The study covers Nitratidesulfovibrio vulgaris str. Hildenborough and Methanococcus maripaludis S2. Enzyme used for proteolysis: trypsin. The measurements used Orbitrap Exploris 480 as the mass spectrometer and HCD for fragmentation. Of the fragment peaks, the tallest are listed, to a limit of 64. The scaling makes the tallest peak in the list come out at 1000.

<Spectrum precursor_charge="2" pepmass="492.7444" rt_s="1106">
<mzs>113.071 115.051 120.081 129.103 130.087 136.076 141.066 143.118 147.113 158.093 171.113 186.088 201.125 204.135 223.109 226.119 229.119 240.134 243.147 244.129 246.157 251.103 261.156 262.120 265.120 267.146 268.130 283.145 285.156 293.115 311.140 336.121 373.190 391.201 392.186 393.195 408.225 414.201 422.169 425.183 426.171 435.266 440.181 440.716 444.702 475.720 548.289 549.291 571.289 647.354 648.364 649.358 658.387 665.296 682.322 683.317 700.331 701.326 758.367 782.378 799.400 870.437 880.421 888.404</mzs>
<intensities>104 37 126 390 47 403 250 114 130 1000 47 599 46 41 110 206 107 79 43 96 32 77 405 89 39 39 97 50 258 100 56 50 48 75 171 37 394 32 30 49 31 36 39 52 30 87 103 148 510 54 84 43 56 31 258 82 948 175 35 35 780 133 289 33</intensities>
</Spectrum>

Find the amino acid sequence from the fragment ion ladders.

A precursor at m/z 492.7444 with charge 2+ means a neutral mass of 983.474 Da.

y fragments, read from the C-terminus, starting with one water and one proton (19.018):
y1 147.113: +128.095 = K
y2 261.156: +114.043 = N
y3 408.225: +147.069 = F
y4 571.289: +163.064 = Y
y5 700.331: +129.042 = E
y6 799.400: +99.069 = V
y7 870.437: +71.037 = A
From: last y ion; to: whole peptide (MH+); difference: 114.04 = N

With a proton (1.007) as the starting point, the b ladder from the N-terminus reads:
b2 186.088: +185.081 = maybe A + N, or G + Q; order not shown
b3 285.156: +99.068 = V
b4 414.201: +129.045 = E

The assignment is NAVEYFNK, and calculation gives its mass as 983.471 Da.

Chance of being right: 0.99
Fragment assignments:
120.081	Imm-F
129.103	y1-H2O
130.087	y1-NH3
136.076	Imm-Y
143.118	internal AV-CO
147.113	y1
158.093	a2
171.113	internal AV
186.088	b2
201.125	internal VE-CO
229.119	internal VE
243.147	y2-H2O
244.129	y2-NH3
261.156	y2
262.120	internal FN
265.120	internal EY-CO
267.146	b3-H2O
268.130	b3-NH3
283.145	internal YF-CO
285.156	b3
293.115	internal EY
311.140	internal YF
391.201	y3-NH3
408.225	y3
414.201	b4
422.169	internal EYF-H2O
425.183	internal YFN
440.181	internal EYF
571.289	y4
682.322	y5-H2O
700.331	y5
782.378	y6-NH3
799.400	y6
870.437	y7